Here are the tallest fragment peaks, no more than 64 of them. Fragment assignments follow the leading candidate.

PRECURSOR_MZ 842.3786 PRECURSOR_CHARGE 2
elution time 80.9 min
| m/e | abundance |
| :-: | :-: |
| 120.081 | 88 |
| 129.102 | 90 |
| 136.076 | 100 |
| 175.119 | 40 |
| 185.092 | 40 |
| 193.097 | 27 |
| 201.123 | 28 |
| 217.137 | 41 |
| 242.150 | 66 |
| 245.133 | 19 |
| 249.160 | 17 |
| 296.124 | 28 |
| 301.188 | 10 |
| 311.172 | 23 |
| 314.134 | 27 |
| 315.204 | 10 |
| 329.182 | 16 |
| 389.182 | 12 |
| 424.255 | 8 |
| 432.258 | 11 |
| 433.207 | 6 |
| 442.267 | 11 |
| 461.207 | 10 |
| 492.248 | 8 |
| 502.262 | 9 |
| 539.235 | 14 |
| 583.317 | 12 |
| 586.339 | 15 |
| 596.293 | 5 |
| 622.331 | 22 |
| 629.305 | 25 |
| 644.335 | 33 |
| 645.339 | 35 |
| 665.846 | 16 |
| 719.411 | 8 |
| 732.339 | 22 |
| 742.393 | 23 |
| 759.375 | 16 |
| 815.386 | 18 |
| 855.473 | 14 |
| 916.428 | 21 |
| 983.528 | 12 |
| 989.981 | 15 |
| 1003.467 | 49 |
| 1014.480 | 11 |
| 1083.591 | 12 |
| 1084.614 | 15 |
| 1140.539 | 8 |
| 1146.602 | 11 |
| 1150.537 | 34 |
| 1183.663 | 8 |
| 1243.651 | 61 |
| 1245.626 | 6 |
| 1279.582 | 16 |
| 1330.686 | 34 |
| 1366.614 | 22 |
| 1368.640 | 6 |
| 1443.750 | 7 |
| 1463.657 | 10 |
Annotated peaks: {"y(1)+ +R": 175.12, "y(4)+ +NFC": 539.24, "y(6)+ +YL": 815.39, "y(7)+ +T": 916.43, "y(8)+ +S": 1003.47, "y(9)+ +F": 1150.54, "y(10)+ +E": 1279.58, "y(11)+ +S": 1366.61, "y(12)+ +P": 1463.66, "y(12)++": 732.34, "a(2)+": 193.10, "internal PSE-H2O": 296.12, "internal PSE": 314.13, "internal PSEF": 461.21, "internal TYLN": 492.25, "F immonium": 120.08, "Y immonium": 136.08}
Best hit: GYPSEFSTYLNFCR
Estimated probability: 99%
PTMs: none
Mass error: +1.6 ppm
Matched intensity: 39%
Cleavages seen: 9 of 13
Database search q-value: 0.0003
From protein: Casein kinase I isoform epsilon (Csnk1e, Q9JMK2)
Species: Mus musculus
Measured neutral mass: 1682.743 Da
Stretches of unproven order: G1-Y2, Y9-L10, N11-C13

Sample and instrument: Sample: Mus musculus. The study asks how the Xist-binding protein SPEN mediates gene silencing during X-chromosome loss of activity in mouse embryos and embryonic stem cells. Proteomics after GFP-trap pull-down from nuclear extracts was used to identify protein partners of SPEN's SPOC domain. Experimental condition: material: nuclear extract; extract: GFP-trap immunoprecipitate. Cleaved with trypsin. Spectra were recorded on Q Exactive HF-X using HCD fragmentation.